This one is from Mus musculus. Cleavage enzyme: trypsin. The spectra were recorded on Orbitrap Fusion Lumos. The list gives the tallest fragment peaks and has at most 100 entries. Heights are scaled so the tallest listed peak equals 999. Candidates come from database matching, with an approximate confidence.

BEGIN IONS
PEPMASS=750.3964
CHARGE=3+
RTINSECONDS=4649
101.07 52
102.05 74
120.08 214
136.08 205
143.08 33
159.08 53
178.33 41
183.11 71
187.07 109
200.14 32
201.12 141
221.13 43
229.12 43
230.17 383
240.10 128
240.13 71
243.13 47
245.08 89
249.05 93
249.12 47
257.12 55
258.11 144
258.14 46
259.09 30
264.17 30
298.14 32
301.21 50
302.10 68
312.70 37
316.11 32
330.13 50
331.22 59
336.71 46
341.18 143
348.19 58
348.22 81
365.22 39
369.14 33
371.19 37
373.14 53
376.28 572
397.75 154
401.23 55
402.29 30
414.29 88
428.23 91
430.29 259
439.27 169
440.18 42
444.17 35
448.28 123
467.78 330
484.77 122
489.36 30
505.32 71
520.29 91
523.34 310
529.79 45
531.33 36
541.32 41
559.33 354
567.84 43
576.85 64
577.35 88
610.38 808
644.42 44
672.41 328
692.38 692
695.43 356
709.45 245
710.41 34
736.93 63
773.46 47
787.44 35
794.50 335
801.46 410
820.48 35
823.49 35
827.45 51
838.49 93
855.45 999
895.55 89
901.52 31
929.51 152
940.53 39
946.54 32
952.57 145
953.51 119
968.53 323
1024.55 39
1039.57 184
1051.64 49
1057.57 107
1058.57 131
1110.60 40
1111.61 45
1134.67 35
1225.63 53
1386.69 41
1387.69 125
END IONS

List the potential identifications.
(tmt)-AIYDYIAADADEVSFK(tmt)
Estimated confidence: confident

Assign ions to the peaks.
imm E 102.05 | imm F 120.08 | imm Y 136.08 | internal-AA 143.08 | internal-AD-28 159.08 | internal-AD 187.07 | internal-EV-28 201.12 | internal-EV 229.12 | whole tag 230.17 | internal-DE 245.08 | internal-AAD 258.11 | b1 301.21 | internal-DAD 302.10 | internal-ADE 316.11 | internal-YIA 348.19 | internal-IAAD 371.19 | internal-ADAD 373.14 | y1 376.28 | b2 414.29 | y2 523.34 | b3 577.35 | y3 610.38 | b4 692.38 | y4 709.45 | y5-18 820.48 | a5 827.45 | y5 838.49 | b5 855.45 | a6 940.53 | y6 953.51 | b6 968.53 | y7 1024.55 | b7 1039.57 | b8 1110.60 | b8 13C 1111.61 | b9 1225.63

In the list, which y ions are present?
y1, y2, y3, y4, y5, y6 and y7.

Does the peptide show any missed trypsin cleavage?
No.

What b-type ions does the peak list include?
b1, b2, b3, b4, b5, b6, b7, b8 and b9.

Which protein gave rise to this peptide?
Nebulin (Neb, A0A571BF58), residues 7471 to 7486 (other genes whose proteins hold it: 1).